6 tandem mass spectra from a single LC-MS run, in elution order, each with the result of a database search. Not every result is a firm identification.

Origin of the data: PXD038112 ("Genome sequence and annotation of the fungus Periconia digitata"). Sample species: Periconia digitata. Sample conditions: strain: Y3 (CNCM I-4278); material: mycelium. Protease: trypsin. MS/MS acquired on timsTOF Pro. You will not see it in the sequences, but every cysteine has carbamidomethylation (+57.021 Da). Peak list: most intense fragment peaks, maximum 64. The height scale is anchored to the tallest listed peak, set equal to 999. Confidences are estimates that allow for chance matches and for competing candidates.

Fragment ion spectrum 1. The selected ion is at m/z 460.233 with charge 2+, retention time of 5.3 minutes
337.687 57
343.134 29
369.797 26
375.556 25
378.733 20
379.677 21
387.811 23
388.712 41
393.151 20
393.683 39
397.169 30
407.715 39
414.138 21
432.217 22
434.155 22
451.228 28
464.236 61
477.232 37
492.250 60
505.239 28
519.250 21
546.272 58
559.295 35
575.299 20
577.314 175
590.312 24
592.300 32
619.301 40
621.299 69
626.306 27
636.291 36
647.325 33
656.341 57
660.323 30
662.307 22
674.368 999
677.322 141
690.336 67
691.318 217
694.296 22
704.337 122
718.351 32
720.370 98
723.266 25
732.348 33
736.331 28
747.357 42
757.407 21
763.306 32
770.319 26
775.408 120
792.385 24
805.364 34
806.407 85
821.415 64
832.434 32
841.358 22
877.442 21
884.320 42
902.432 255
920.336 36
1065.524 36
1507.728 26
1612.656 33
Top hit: SGTPLESTK (confidence 0.90)
Assignments: y6 (674.368) | y5 (577.314) | y7 (775.408) | y4 (464.236) | y6²⁺ (337.687) | y8-H2O²⁺ (407.715) | y8 (832.434) | precursor-H2O²⁺ (451.228) | y7-H2O (757.407)

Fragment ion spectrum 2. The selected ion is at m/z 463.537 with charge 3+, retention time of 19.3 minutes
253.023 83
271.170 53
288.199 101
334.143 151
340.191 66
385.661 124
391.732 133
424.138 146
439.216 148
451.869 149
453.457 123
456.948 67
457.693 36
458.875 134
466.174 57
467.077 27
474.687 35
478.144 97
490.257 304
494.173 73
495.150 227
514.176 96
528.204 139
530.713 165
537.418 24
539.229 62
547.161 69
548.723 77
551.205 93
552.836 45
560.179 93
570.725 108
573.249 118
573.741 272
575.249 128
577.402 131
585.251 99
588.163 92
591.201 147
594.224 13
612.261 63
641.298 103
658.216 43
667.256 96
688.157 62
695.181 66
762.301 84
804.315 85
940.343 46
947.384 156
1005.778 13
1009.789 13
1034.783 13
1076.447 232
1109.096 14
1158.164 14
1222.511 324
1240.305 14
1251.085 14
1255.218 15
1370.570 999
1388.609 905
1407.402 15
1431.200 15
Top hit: not identified

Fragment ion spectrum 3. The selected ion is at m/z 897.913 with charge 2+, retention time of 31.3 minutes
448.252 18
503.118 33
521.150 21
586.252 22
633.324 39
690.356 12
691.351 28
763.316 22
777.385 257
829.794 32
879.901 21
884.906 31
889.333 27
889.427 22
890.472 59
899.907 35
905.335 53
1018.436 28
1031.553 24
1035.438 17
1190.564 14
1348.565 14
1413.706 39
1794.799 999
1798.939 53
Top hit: no peptide assigned

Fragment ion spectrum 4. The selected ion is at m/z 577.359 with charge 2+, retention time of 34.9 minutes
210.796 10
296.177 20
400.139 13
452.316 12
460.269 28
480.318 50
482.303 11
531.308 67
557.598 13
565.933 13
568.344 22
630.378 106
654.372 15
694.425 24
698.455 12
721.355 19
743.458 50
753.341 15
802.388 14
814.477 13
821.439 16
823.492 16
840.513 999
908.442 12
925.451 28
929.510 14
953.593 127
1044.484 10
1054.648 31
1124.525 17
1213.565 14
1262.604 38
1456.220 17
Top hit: unknown

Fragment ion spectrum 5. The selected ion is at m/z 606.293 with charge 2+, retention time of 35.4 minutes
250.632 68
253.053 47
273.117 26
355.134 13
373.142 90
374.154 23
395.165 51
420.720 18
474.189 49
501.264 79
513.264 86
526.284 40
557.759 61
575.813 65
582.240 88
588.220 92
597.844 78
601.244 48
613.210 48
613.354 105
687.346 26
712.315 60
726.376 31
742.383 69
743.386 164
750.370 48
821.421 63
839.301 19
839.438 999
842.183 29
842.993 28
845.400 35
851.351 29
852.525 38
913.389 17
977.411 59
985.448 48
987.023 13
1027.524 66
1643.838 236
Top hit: DAWPELPMPR (confidence 0.80)
Assignments: y7 (839.438) | y5 (613.354) | y8²⁺ (513.264) | y6 (742.383) | y7-H2O (821.421) | b3-H2O (355.134)

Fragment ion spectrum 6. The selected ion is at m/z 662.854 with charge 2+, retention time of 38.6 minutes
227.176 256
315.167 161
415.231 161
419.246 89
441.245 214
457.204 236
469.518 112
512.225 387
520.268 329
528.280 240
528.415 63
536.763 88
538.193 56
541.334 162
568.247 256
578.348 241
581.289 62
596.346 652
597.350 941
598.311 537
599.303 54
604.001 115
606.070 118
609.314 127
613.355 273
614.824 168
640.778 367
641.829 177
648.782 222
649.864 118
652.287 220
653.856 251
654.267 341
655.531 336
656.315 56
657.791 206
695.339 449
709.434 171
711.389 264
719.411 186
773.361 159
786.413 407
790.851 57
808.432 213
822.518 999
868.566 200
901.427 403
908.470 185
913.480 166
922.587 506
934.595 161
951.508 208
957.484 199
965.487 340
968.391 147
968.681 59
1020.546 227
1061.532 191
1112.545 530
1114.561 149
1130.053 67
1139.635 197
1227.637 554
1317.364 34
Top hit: no peptide assigned